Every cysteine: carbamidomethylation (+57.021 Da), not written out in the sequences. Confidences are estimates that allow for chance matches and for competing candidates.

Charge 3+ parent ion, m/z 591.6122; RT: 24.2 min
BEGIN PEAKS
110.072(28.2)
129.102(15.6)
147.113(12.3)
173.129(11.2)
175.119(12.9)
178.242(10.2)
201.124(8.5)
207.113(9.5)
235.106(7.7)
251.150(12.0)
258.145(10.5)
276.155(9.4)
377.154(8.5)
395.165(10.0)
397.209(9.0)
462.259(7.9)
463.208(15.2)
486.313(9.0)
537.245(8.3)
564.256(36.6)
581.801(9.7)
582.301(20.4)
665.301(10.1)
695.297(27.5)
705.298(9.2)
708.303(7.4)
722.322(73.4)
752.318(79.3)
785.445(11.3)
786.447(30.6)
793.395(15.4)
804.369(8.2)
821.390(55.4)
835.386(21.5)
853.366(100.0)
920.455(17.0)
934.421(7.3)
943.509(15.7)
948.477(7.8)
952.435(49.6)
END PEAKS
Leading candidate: IHGNDQGVVTGMTCQR
Certainty: near certain, 99%
Other possibilities: nothing close
Mods: only the fixed ones; Chemical formula: C70H117N25O25S2; Mass error: +3.0 ppm; Explained intensity: 72%; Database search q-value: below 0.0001; Neutral mass: 1771.815 Da; Order not shown by the fragments: I1-H2, G3-D5, C14-Q15
Fragment matches: 853.37: y_7, 752.32: y_6, 722.32: b_7, 821.39: b_8, 952.44: y_8, 564.26: y_4, 110.07: imm(H), 695.30: y_5, 920.46: b_9, 793.40: a_8, 463.21: y_3, 175.12: y_1, 251.15: b_2, 173.13: internal VT-CO, 258.15: internal VTG, 665.30: b_6, 705.30: b_7-NH3, 201.12: internal VT, 537.25: b_5, 804.37: b_8-NH3, 934.42: y_8-H2O

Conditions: The sample was taken from Moorella thermoacetica ATCC 39073. The sample: strain: ATCC 39073. Proteins were proteolysed with trypsin. Acquired on Orbitrap Fusion Lumos with HCD.